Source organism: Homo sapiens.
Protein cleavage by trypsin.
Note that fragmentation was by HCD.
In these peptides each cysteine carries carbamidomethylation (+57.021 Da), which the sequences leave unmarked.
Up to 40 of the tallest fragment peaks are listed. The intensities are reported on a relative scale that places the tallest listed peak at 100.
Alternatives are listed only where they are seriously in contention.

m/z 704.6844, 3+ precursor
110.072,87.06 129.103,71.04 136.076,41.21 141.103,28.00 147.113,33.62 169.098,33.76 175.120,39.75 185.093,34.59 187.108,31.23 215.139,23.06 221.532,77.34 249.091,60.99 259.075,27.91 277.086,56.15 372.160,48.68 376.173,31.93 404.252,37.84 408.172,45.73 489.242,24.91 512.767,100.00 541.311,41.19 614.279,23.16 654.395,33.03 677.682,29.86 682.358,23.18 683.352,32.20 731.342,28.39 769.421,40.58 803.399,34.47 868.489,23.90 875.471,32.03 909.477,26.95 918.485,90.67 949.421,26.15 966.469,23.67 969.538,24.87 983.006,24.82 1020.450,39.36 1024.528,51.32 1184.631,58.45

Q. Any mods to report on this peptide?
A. Yes. Modification list: oxidation on M1.

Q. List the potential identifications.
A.
1) M(ox)ESSINHISQTVDIHKEK (99%)

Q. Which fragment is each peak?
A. H immonium = 110.07 | y1-H2O = 129.10 | y1 = 147.11 | a2 = 249.09 | b2-H2O = 259.08 | b2 = 277.09 | y3 = 404.25 | b7++ = 408.17 | y4 = 541.31 | b6-CH4SO = 614.28 | y5 = 654.40 | precursor-CH4SO+++ = 683.35 | y6 = 769.42 | y7 = 868.49 | y16-H2O++ = 909.48 | y16++ = 918.49 | y8 = 969.54 | y17++ = 983.01 | y10 = 1184.63

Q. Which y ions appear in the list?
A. y1, y3, y4, y5, y6, y7, y8, y10, y16 and y17.

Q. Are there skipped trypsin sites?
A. missed=1; after K16.

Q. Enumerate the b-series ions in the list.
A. b2 and b7.